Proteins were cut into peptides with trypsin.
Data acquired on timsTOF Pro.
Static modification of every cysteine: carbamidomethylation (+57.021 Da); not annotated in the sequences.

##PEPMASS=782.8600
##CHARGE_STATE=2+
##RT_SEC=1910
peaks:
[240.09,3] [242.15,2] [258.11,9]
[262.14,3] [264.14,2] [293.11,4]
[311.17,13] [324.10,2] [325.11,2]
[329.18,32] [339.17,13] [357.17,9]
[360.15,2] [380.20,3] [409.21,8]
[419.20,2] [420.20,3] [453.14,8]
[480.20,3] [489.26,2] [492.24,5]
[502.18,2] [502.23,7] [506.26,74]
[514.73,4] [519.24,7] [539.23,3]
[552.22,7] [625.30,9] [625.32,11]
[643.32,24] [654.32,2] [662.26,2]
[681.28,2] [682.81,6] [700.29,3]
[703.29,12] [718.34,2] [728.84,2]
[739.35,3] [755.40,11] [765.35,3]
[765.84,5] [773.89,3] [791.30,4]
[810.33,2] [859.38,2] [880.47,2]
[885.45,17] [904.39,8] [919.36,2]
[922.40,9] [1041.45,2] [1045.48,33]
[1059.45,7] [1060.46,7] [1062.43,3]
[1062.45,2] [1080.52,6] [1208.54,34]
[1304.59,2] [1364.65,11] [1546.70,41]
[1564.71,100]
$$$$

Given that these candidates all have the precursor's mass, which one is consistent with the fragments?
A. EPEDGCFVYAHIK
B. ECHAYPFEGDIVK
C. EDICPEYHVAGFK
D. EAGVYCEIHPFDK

D: EAGVYCEIHPFDK. Number of matched b and y ions: 1 for A, 1 for B, 1 for C and 15 for D.

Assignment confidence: 99%
Fragment assignments: 262.14 -> y2, 409.21 -> y3, 506.26 -> y4, 643.32 -> y5, 885.45 -> y7, 1045.48 -> y8, 1208.54 -> y9, 654.32 -> y10^2, 1364.65 -> y11, 682.81 -> y11^2, 718.34 -> y12^2, 258.11 -> b3, 357.17 -> b4, 922.40 -> b8, 1059.45 -> b9, 625.32 -> y5-18, 514.73 -> y8-17^2, 240.09 -> b3-18, 339.17 -> b4-18, 502.23 -> b5-18, 662.26 -> b6-18, 791.30 -> b7-18, 904.39 -> b8-18, 1041.45 -> b9-18, 329.18 -> a4, 1564.71 -> p, 324.10 -> int. YC, 360.15 -> int. PFD, 380.20 -> int. EIH, 453.14 -> int. YCE, 1060.46 -> b9 iso1